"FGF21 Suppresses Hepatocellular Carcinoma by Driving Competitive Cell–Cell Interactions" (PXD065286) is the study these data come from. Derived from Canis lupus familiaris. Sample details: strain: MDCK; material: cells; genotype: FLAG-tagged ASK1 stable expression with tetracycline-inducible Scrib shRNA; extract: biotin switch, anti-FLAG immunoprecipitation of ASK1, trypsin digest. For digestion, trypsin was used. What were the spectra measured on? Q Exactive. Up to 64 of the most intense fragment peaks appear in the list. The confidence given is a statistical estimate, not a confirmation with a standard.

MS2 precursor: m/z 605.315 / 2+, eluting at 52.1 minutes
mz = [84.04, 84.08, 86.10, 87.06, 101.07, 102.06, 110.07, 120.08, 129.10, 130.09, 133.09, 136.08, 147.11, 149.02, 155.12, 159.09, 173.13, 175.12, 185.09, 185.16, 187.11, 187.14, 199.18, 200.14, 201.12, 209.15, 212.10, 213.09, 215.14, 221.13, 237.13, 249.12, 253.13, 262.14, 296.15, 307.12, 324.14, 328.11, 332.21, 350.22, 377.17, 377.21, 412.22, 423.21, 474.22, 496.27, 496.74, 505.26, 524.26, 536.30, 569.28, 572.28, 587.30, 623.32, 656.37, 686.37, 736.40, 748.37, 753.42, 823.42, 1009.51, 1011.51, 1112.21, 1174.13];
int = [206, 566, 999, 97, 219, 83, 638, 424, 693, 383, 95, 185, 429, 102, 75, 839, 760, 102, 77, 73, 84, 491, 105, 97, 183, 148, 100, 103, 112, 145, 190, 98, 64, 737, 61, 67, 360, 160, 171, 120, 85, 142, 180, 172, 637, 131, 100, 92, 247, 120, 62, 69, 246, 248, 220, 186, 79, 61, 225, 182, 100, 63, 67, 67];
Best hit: SIWHVLPDDK, probability 99%
Mods: none
Calculated mass: 1208.6190 Da
Matched intensity: 70%
Bonds covered: 8 of 9
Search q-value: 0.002
Protein: mitogen-activated protein kinase kinase kinase (MAP3K5, A0A8C0M897)
Organism: Canis lupus
Peptide ends: one end was not made by the enzyme
Order taken from the database: S1-I2
Peak identities:
- immonium K-NH3, 84.08
- immonium L/I, 86.10
- immonium H, 110.07
- y(1)-H2O+, 129.10
- y(1)-NH3+, 130.09
- y(1)+, 147.11
- immonium W, 159.09
- a(2)+, 173.13
- internal PD-CO, 185.09
- b(2)+, 201.12
- internal PD, 213.09
- internal HV, 237.13
- y(2)+, 262.14
- internal WH-CO, 296.15
- internal WH, 324.14
- internal PDD, 328.11
- internal HVL, 350.22
- y(3)+, 377.17
- y(7)++, 412.22
- internal WHV, 423.21
- y(4)+, 474.22
- a(4)+, 496.27
- y(8)-NH3++, 496.74
- y(8)++, 505.26
- b(4)+, 524.26
- internal IWHV, 536.30
- y(5)-H2O+, 569.28
- y(5)+, 587.30
- b(5)+, 623.32
- y(6)+, 686.37
- b(6)+, 736.40
- y(7)+, 823.42
- y(8)+, 1009.51